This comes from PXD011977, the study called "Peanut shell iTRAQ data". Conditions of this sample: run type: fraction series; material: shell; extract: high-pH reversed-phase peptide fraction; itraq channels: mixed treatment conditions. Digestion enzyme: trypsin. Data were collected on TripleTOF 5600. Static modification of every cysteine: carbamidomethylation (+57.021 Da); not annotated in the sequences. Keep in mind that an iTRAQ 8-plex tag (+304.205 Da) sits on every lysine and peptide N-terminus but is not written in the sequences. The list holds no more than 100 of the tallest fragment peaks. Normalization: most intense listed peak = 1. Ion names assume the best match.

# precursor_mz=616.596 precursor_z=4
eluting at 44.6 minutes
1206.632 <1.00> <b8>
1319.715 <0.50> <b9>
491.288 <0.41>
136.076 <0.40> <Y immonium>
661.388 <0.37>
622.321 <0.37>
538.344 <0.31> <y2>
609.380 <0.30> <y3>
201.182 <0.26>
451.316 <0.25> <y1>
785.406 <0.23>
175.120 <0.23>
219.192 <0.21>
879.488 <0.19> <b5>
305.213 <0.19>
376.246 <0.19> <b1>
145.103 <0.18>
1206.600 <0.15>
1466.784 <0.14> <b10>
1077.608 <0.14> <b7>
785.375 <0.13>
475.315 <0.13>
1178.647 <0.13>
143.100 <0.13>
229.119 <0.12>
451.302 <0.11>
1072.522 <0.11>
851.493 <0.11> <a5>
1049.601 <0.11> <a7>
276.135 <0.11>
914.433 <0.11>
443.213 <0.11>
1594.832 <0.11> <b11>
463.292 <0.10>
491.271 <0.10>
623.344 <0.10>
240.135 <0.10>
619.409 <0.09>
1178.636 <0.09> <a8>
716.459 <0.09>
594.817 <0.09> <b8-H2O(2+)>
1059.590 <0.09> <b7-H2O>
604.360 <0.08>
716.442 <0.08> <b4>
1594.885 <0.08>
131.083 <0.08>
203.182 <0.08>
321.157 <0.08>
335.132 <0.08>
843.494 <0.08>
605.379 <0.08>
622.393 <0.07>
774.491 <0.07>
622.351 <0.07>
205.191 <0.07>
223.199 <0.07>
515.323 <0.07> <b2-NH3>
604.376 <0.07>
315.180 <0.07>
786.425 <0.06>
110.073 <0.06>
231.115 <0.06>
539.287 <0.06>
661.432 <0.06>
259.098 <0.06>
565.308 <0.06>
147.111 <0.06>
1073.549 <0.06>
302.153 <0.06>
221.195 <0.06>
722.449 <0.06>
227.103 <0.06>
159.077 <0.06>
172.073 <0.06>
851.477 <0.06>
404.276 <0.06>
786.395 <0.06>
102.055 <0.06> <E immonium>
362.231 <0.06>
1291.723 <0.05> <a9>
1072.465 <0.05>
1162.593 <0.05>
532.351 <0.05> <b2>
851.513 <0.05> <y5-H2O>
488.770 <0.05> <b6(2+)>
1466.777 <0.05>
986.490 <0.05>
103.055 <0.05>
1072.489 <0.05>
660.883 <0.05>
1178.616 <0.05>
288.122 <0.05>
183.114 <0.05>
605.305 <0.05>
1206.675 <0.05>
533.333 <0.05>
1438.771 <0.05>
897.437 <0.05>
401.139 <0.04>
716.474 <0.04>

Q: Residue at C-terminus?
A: Lysine (K)

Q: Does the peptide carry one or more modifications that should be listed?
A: No modifications to list.

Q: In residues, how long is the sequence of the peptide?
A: Its length is 16 residues.

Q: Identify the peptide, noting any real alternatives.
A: {"ARPSYPTELFQFIASK": "99%"}

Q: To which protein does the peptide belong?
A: Methyltransferase type 11 domain-containing protein (Ahy_A06g026880, A0A445CM06), residues 15 to 30; the same sequence is also encoded elsewhere (other genes: 1).